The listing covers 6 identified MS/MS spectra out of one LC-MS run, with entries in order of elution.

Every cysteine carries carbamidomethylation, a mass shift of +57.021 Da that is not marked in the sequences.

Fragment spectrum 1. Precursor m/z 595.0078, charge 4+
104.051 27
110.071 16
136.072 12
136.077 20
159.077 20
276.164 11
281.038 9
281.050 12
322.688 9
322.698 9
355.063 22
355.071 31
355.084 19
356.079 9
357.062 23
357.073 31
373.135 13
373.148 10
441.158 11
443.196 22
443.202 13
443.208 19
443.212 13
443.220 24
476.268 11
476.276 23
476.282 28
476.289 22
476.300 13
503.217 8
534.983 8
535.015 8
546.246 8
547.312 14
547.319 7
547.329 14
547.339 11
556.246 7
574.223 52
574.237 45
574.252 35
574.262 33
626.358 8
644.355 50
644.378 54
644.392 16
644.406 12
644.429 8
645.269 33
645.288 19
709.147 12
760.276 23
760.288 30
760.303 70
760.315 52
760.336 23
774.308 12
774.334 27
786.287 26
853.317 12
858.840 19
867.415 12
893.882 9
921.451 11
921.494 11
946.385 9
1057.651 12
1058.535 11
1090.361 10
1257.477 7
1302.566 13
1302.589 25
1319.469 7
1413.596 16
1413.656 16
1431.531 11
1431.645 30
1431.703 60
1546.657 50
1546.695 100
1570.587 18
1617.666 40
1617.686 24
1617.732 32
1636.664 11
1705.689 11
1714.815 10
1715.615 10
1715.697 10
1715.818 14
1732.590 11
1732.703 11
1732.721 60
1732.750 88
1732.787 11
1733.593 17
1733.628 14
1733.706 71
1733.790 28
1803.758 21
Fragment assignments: 104.051 (imm M); 110.071 (imm H); 136.077 (imm Y); 276.164 (y2); 322.688 (y6 2+); 373.135 (int(ADAD)); 443.202 (b4); 476.282 (y4); 546.246 (a5); 547.319 (y5); 574.237 (b5); 626.358 (y6-H2O); 644.378 (y6); 645.288 (b6); 760.303 (b7); 893.882 (y16-NH3 2+); 921.494 (y8); 946.385 (b9); 1058.535 (y9); 1302.589 (y11); 1319.469 (b12); 1413.656 (y12-H2O); 1431.645 (y12); 1546.695 (y13); 1570.587 (b14); 1617.732 (y14); 1715.615 (b15-H2O); 1715.697 (y15-NH3); 1732.750 (y15); 1733.628 (b15); 1803.758 (y16)
Putative peptide: HTFGMADADEDEHNYPATVTR
Estimated confidence: 99%
Chemical formula: C100H145N29O37S
Monoisotopic mass: 2376.0077 Da

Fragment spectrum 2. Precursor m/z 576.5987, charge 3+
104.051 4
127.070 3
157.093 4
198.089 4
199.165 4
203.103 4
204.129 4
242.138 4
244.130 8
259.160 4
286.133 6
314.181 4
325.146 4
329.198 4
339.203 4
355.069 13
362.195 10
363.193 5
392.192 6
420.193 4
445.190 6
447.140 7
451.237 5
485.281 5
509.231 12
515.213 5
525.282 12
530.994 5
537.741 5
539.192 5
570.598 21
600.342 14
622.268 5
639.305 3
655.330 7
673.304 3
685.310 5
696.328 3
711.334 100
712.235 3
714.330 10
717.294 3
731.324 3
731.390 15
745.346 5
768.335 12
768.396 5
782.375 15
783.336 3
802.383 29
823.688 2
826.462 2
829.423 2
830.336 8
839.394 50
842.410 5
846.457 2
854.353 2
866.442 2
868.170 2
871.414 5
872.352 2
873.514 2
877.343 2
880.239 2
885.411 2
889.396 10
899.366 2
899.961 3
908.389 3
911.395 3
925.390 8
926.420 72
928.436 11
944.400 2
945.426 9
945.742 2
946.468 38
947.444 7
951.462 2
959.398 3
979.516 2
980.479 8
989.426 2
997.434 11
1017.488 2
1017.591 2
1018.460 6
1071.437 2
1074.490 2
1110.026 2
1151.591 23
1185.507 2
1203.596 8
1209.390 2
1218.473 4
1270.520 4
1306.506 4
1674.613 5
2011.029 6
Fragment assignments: 104.051 (imm M); 244.130 (b2); 339.203 (b3-H2O); 420.193 (y9 2+); 485.281 (b4); 509.231 (b10 2+); 537.741 (b11 2+); 570.598 (prec-H2O 3+); 622.268 (y13 2+); 711.334 (y7); 782.375 (y8); 802.383 (b7); 839.394 (y9); 871.414 (b8-H2O); 889.396 (b8); 926.420 (y10); 928.436 (b9-H2O); 1074.490 (b11); 1185.507 (b12-H2O)
Putative peptide: DKLQDMASGAGEYSAGK
Estimated confidence: 90%
Chemical formula: C71H114N20O28S
Monoisotopic mass: 1726.7832 Da

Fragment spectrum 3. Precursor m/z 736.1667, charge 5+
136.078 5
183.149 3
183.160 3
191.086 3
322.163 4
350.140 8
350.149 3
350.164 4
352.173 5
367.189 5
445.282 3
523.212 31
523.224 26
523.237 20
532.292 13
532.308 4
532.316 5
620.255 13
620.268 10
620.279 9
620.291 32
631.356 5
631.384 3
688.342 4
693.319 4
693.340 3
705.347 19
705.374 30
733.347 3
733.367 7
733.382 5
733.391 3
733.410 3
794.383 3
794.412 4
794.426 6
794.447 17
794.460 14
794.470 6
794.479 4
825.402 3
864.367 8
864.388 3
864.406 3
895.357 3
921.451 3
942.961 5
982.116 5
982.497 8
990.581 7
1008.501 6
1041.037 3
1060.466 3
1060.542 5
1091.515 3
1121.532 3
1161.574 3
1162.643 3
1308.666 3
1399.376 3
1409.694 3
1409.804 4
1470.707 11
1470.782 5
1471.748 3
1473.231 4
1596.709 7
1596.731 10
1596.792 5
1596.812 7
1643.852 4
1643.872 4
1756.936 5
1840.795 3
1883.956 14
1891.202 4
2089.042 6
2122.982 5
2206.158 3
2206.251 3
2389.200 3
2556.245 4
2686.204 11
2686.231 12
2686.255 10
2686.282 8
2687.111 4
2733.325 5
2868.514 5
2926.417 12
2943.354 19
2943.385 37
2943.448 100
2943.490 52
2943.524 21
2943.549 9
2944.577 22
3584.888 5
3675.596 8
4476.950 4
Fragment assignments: 136.078 (imm Y); 367.189 (b7 2+); 445.282 (y5); 523.224 (b5); 532.308 (y6); 620.279 (b6); 631.384 (y7); 705.374 (y14-H2O 2+); 733.347 (b14-NH3 2+); 733.367 (b7); 794.447 (y8); 942.961 (y18 2+); 990.581 (y10); 1008.501 (b19-H2O 2+); 1041.037 (y20 2+); 1409.694 (y14-H2O); 1596.731 (b15); 2389.200 (y23); 2926.417 (y28-H2O)
Putative peptide: DVHGNPIPLTDEHGNPVQLTDEHGNPVYVSGVAAK
Estimated confidence: 90%
Chemical formula: C160H246N46O54
Monoisotopic mass: 3675.7918 Da

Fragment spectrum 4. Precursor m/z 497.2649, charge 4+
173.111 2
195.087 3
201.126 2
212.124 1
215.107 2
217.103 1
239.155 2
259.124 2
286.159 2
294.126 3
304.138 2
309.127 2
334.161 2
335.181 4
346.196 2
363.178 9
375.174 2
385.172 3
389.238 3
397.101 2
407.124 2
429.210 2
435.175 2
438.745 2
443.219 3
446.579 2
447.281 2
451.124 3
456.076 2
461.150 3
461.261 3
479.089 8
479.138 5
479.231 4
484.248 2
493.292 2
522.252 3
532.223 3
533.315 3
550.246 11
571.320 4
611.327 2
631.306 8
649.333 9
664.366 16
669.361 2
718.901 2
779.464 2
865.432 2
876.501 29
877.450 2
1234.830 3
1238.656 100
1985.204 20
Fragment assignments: 195.087 (int(GH)); 363.178 (int(PAGH)); 385.172 (b4-H2O); 438.745 (y8 2+); 446.579 (y13 3+); 522.252 (a5); 550.246 (b5); 571.320 (y11 2+); 611.327 (y12-NH3 2+); 631.306 (b6-H2O); 669.361 (y13 2+); 718.901 (y14 2+); 876.501 (y8); 1238.656 (y12)
Putative peptide: SDTVFVVPAGHPFVTVASR
Estimated confidence: 90%
Chemical formula: C91H140N24O26
Monoisotopic mass: 1985.0371 Da

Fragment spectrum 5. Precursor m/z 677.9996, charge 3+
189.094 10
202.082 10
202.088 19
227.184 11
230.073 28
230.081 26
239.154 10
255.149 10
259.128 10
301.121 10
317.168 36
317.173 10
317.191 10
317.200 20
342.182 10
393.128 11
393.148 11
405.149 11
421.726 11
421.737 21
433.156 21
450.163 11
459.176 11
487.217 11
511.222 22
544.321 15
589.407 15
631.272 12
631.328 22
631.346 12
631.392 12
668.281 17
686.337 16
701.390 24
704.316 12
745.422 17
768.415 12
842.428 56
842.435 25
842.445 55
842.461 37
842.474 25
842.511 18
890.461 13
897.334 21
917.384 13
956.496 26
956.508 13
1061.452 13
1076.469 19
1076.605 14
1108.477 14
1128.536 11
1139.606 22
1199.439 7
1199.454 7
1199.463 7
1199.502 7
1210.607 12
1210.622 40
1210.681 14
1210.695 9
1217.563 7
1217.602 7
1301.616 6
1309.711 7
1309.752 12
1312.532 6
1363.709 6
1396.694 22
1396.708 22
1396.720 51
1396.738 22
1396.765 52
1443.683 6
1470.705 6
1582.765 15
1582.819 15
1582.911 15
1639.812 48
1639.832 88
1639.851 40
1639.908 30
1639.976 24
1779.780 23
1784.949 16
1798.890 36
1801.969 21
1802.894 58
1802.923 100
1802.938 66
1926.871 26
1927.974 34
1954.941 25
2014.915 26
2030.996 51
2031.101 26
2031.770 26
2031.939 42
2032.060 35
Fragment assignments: 202.082 (a2); 230.081 (b2); 393.148 (b3); 450.163 (b4); 1139.606 (y10); 1309.711 (y12); 1396.738 (y13); 1582.819 (y14); 1639.851 (y15); 1802.923 (y16)
Putative peptide: NDYGWSVAVDGSVYKPFK
Estimated confidence: 90%
Chemical formula: C95H134N22O28
Monoisotopic mass: 2030.9738 Da

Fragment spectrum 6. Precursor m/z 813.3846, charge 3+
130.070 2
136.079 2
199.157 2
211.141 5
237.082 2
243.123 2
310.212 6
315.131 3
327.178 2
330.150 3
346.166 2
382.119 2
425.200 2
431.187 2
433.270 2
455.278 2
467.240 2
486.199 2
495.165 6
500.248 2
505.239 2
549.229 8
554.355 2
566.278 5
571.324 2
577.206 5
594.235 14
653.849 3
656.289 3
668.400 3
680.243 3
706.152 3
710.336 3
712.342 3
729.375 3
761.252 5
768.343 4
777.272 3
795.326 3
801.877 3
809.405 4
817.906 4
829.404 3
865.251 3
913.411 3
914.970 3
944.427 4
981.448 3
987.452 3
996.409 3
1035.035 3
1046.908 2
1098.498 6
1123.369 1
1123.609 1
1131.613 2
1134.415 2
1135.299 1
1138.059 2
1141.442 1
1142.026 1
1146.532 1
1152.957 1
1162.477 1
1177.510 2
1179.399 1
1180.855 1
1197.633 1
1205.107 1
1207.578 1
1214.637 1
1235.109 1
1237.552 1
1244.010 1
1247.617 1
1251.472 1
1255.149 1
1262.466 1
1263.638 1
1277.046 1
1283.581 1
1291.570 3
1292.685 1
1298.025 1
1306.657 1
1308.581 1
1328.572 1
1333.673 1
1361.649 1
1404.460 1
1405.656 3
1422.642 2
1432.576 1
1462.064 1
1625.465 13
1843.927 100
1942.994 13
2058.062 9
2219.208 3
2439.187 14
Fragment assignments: 136.079 (imm Y); 495.165 (b4); 577.206 (b5-NH3); 594.235 (b5); 710.336 (y6-H2O); 817.906 (y14 2+); 829.404 (y7); 1138.059 (y20 2+); 1146.532 (b20 2+); 1291.570 (y11); 1422.642 (y12); 2058.062 (y18)
Putative peptide: YGCNVPLVLMNSFNTHDDTLK
Estimated confidence: 90%
Chemical formula: C106H164N28O34S2
Monoisotopic mass: 2437.1406 Da

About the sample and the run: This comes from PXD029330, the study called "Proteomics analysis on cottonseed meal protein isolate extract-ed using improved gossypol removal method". The origin of the sample is Gossypium hirsutum. The study developed an alkaline extraction with an acidified ethanol gossypol-removal step to make a cottonseed meal protein isolate fit for human food. Label-free shotgun proteomics compared the isolate before and after gossypol removal, with three biological replicates each. Digestibility fractions from an in vitro pepsin and trypsin/chymotrypsin assay were also profiled. Recorded for this sample: material: cottonseed meal protein isolate; treatment: gossypol removal (phosphoric acid in ethanol). The proteins underwent trypsin digestion. Note that the instrument was TripleTOF 6600.